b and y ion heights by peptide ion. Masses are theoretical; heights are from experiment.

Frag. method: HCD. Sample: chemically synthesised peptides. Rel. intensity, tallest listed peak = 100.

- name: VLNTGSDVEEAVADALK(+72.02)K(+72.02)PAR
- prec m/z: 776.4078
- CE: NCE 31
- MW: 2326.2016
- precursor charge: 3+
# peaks
m/z=175.12 I=66 annotation=y1
m/z=213.16 I=34 annotation=b2
m/z=246.16 I=49 annotation=y2
m/z=343.21 I=100 annotation=y3
m/z=372.22 I=7 annotation=y5(2+)
m/z=428.25 I=29 annotation=b4
m/z=428.77 I=13 annotation=y6(2+)
m/z=543.32 I=28 annotation=y4
m/z=572.30 I=19 annotation=b6
m/z=743.44 I=73 annotation=y5
m/z=786.40 I=4 annotation=b8
m/z=1042.59 I=31 annotation=y8
m/z=1044.48 I=15 annotation=b10
m/z=1113.63 I=20 annotation=y9
m/z=1115.52 I=16 annotation=b11
m/z=1285.63 I=6 annotation=b13
m/z=1400.65 I=19 annotation=b14
$$$$

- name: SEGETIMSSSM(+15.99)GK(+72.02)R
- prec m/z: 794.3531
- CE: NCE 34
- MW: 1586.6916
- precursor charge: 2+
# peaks
m/z=175.12 I=19 annotation=y1
m/z=217.08 I=28 annotation=b2
m/z=274.10 I=24 annotation=b3
m/z=403.15 I=11 annotation=b4
m/z=432.26 I=10 annotation=y3
m/z=504.19 I=13 annotation=b5
m/z=579.29 I=6 annotation=y4
m/z=666.32 I=11 annotation=y5
m/z=753.36 I=22 annotation=y6
m/z=840.39 I=71 annotation=y7
m/z=971.43 I=100 annotation=y8
m/z=1084.51 I=27 annotation=y9
m/z=1185.56 I=26 annotation=y10
m/z=1371.62 I=10 annotation=y12
$$$$

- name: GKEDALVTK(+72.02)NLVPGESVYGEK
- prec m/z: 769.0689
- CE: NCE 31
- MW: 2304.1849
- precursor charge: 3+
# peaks
m/z=147.11 I=4 annotation=y1
m/z=167.09 I=1 annotation=y3(2+)
m/z=186.12 I=6 annotation=b2
m/z=276.16 I=1 annotation=y2
m/z=315.17 I=8 annotation=b3
m/z=333.18 I=4 annotation=y3
m/z=430.19 I=4 annotation=b4
m/z=483.23 I=38 annotation=y9(2+)
m/z=496.24 I=13 annotation=y4
m/z=501.23 I=7 annotation=b5
m/z=507.78 I=1 annotation=b9(2+)
m/z=532.77 I=2 annotation=y10(2+)
m/z=564.80 I=5 annotation=b10(2+)
m/z=595.31 I=2 annotation=y5
m/z=614.31 I=11 annotation=b6
m/z=621.34 I=11 annotation=b11(2+)
m/z=670.87 I=1 annotation=b12(2+)
m/z=682.34 I=7 annotation=y6
m/z=713.38 I=13 annotation=b7
m/z=719.40 I=1 annotation=b13(2+)
m/z=747.91 I=1 annotation=b14(2+)
m/z=811.38 I=3 annotation=y7
m/z=814.43 I=3 annotation=b8
m/z=868.40 I=12 annotation=y8
m/z=905.48 I=1 annotation=b17(2+)
m/z=938.51 I=1 annotation=y17(2+)
m/z=965.46 I=100 annotation=y9
m/z=996.02 I=1 annotation=y18(2+)
m/z=1014.55 I=3 annotation=b9
m/z=1064.53 I=8 annotation=y10
m/z=1124.59 I=1 annotation=y20(2+)
m/z=1128.59 I=11 annotation=b10
m/z=1177.61 I=1 annotation=y11
m/z=1241.67 I=7 annotation=b11
m/z=1291.65 I=1 annotation=y12
m/z=1340.74 I=3 annotation=b12
$$$$

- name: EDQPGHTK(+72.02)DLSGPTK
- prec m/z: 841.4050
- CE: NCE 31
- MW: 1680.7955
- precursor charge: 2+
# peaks
m/z=147.11 I=22 annotation=y1
m/z=245.08 I=2 annotation=b2
m/z=248.16 I=5 annotation=y2
m/z=345.21 I=13 annotation=y3
m/z=373.14 I=8 annotation=b3
m/z=402.23 I=18 annotation=y4
m/z=489.27 I=28 annotation=y5
m/z=578.30 I=12 annotation=y10(2+)
m/z=602.35 I=18 annotation=y6
m/z=606.81 I=6 annotation=y11(2+)
m/z=640.79 I=3 annotation=b11(2+)
m/z=655.34 I=100 annotation=y12(2+)
m/z=664.27 I=7 annotation=b6
m/z=717.38 I=9 annotation=y7
m/z=719.37 I=1 annotation=y13(2+)
m/z=765.32 I=6 annotation=b7
m/z=917.49 I=19 annotation=y8
m/z=965.43 I=4 annotation=b8
m/z=1018.54 I=34 annotation=y9
m/z=1080.46 I=9 annotation=b9
m/z=1155.60 I=4 annotation=y10
m/z=1212.62 I=4 annotation=y11
m/z=1309.67 I=23 annotation=y12
$$$$

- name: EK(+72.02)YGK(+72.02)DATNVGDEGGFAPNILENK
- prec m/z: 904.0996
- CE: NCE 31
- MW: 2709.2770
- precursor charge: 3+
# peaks
m/z=131.08 I=5 annotation=y2(2+)
m/z=147.11 I=24 annotation=y1
m/z=261.16 I=24 annotation=y2
m/z=330.17 I=41 annotation=b2
m/z=390.20 I=19 annotation=y3
m/z=414.23 I=11 annotation=y7(2+)
m/z=433.20 I=2 annotation=b6(2+)
m/z=449.75 I=1 annotation=y8(2+)
m/z=493.23 I=8 annotation=b3
m/z=503.28 I=32 annotation=y4
m/z=580.31 I=2 annotation=y11(2+)
m/z=616.37 I=7 annotation=y5
m/z=730.41 I=5 annotation=y6
m/z=750.37 I=2 annotation=b5
m/z=776.34 I=7 annotation=b13(2+)
m/z=780.39 I=2 annotation=y15(2+)
m/z=827.46 I=100 annotation=y7
m/z=898.50 I=43 annotation=y8
m/z=906.90 I=4 annotation=b16(2+)
m/z=1045.57 I=12 annotation=y9
m/z=1102.59 I=23 annotation=y10
m/z=1104.51 I=3 annotation=b20(2+)
m/z=1109.53 I=10 annotation=y21(2+)
m/z=1151.52 I=3 annotation=b9
m/z=1159.61 I=33 annotation=y11
m/z=1191.07 I=7 annotation=y22(2+)
m/z=1250.59 I=2 annotation=b10
m/z=1288.65 I=4 annotation=y12
m/z=1422.64 I=9 annotation=b12
m/z=1460.70 I=27 annotation=y14
m/z=1559.77 I=4 annotation=y15
$$$$

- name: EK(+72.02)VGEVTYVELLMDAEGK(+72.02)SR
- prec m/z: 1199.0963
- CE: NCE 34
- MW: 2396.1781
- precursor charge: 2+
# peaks
m/z=175.12 I=76 annotation=y1
m/z=262.15 I=13 annotation=y2
m/z=330.17 I=65 annotation=b2
m/z=429.23 I=26 annotation=b3
m/z=462.27 I=5 annotation=y3
m/z=486.26 I=13 annotation=b4
m/z=519.29 I=45 annotation=y4
m/z=615.30 I=8 annotation=b5
m/z=648.33 I=12 annotation=y5
m/z=719.37 I=100 annotation=y6
m/z=834.40 I=28 annotation=y7
m/z=965.44 I=42 annotation=y8
m/z=1078.52 I=47 annotation=y9
m/z=1191.60 I=45 annotation=y10
m/z=1320.65 I=65 annotation=y11
m/z=1419.71 I=51 annotation=y12
m/z=1582.78 I=39 annotation=y13
m/z=1683.83 I=54 annotation=y14
m/z=1782.89 I=19 annotation=y15
m/z=1968.96 I=13 annotation=y17
$$$$